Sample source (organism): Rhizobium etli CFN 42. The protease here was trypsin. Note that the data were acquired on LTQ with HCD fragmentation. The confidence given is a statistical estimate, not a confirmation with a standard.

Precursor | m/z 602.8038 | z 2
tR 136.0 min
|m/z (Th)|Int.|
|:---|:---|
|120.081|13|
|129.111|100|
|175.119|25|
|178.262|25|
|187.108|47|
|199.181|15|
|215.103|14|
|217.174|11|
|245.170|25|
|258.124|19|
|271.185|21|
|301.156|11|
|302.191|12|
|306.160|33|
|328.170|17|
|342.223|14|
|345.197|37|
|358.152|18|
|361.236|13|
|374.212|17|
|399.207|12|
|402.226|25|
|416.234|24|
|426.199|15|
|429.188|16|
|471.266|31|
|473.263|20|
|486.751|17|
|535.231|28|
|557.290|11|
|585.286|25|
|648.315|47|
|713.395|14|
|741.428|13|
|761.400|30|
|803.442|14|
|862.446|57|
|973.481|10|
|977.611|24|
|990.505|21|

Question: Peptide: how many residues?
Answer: The peptide has 10 residues.

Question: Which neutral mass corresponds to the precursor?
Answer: With 1.00728 as the proton mass, (m/z − 1.00728) × 2 = 1203.593 Da.

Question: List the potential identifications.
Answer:
- DVQTLINDMR (0.99)

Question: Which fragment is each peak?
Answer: y1 = 175.119, a2 = 187.108, b2 = 215.103, y2 = 306.160, b4-H2O = 426.199, y8-H2O(2+) = 486.751, y4 = 535.231, b5 = 557.290, y5 = 648.315, y6 = 761.400, y7 = 862.446, y8-NH3 = 973.481, y8 = 990.505

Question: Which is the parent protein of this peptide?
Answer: ABC transporter protein (RHE_CH02347, Q2K7Q9), residues 411 to 420.

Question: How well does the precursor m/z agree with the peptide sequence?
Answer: +1.1 ppm, based on a calculated m/z of 602.8032.

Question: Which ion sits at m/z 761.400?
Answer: The peak at m/z 761.400 is the ion y6, which here means the last 6 residues (LINDMR), charge 1+.

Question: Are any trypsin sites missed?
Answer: It has none.